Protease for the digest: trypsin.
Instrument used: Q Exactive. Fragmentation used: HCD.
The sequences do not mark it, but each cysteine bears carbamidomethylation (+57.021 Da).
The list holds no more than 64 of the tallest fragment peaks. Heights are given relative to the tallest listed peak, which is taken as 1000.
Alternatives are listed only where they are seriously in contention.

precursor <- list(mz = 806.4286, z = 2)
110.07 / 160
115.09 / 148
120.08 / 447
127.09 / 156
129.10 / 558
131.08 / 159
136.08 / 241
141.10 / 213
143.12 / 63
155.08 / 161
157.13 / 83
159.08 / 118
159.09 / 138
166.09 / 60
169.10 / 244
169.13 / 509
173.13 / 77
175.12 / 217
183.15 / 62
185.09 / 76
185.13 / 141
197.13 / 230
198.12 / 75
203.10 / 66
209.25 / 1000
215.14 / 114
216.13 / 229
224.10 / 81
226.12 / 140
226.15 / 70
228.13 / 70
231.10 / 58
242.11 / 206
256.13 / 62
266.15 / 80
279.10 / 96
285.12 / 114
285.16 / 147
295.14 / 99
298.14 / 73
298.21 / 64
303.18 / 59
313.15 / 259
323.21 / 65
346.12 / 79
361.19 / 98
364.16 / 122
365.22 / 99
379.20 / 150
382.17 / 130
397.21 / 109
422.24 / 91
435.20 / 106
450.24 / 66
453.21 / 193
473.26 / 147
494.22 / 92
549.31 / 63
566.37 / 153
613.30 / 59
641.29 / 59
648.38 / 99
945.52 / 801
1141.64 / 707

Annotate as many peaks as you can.
y8: 945.52
y10: 1141.64
imm. F: 120.08
internal ASGP: 313.15
y1: 175.12
internal SGP: 242.11
b6-H2O: 453.21
a2: 131.08
y8^2: 473.26
internal GPA: 226.12
b5-H2O: 382.17
b2: 159.08
b4-H2O: 285.12
internal VPAE: 397.21
y5: 648.38
internal PAPV: 365.22
internal SGP-H2O: 224.10
internal PAP: 266.15
internal PAE: 298.14
y3: 450.24
y4: 549.31
y2: 303.18

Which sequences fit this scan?
SASGPAPVPAEVVFQR (0.99)

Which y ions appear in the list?
y1, y2, y3, y4, y5, y8 and y10.

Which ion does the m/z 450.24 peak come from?
That's y3 at m/z 450.24, in other words the last 3 residues (FQR), charge 1+.